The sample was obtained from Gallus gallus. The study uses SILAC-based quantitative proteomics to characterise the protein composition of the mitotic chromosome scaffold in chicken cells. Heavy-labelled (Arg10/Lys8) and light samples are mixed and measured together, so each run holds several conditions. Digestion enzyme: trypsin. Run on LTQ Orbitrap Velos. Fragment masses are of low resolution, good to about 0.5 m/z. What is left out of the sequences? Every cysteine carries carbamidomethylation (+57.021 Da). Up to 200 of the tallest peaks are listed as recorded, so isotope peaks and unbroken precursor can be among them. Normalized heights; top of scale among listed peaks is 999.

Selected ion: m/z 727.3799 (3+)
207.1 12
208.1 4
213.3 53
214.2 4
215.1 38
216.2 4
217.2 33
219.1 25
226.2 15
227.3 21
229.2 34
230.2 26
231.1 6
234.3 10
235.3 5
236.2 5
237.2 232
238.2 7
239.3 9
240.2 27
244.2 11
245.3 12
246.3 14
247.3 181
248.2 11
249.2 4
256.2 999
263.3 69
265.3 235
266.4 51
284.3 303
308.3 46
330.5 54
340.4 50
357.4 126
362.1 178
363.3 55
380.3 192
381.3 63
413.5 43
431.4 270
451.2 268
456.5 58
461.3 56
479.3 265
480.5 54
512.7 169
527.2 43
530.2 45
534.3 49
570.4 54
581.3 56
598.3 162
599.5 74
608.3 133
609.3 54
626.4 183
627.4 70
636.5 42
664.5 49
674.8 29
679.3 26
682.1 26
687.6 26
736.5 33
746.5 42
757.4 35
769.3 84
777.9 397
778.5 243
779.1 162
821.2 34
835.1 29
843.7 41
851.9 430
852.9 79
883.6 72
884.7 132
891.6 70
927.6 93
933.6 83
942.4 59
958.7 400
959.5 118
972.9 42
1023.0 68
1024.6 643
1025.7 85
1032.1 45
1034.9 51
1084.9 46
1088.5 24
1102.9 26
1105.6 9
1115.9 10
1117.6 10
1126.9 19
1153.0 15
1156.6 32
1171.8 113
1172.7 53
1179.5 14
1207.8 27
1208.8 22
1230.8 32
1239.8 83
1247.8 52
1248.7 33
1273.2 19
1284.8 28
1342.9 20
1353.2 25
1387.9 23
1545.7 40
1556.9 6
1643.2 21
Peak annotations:
284.3,y2+
431.4,y3+
891.6,y7+
1247.8,y10+
777.9,y13++
851.9,y14++
958.7,y16++
265.3,b2+
380.3,b3+
479.3,b4+
626.4,b5+
933.6,b8+
664.5,y5-NH3+
769.3,y13-H2O++
247.3,b2-H2O+
461.3,b4-H2O+
608.3,b5-H2O+
237.2,a2+
451.2,a4+
598.3,a5+
362.1,b3-H2O+ or b6++
381.3,b3+ iso1
609.3,b5-H2O+ iso1
627.4,b5+ iso1
1248.7,y10+ iso1
Interpretation: YTDVFPPIPMKPIYSFHK [0.90]
PTMs: none | Precursor mass error: +0.1 ppm | Share of listed intensity explained: 45% | Bonds covered: 8 of 17 | From protein: Nucleolar protein 6 (NOL6, A0A8V0Y6V2) | Neutral mass: 2179.118 Da